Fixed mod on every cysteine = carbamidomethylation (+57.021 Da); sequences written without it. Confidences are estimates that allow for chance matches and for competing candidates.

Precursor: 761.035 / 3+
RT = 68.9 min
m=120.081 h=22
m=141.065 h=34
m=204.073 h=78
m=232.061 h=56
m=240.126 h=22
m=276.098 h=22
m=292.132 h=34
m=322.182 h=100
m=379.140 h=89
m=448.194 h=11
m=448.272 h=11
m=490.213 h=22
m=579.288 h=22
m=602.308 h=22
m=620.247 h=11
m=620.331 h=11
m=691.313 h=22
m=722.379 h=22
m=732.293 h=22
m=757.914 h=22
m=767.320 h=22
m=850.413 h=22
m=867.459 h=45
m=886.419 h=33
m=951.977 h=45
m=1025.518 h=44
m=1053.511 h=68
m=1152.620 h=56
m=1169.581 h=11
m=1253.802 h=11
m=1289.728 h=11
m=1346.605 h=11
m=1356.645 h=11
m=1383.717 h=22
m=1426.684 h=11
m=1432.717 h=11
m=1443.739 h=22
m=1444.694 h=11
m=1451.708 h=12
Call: CAFMGSLAPGHVADFLVADFR (prob. 90%)
Chemical formula: C103H153N27O28S2
Calculated mass: 2280.0820 Da
Explained intensity: 42%
Bonds covered: 7 of 20
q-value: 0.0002
Neutral mass: 2280.083 Da
Residues whose order the peaks leave open: C1-A2, M4-L7, P9-H11, V12-D14, F15-D19, F20-R21
Fragment matches: 120.081 [F immonium], 322.182 [y2], 379.140 [b3], 722.379 [y13++], 767.320 [b7], 867.459 [y7], 951.977 [y18++], 1025.518 [y19++], 1152.620 [y10], 1426.684 [y13-NH3], 1443.739 [y13]

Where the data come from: Proteins were cut into peptides with trypsin.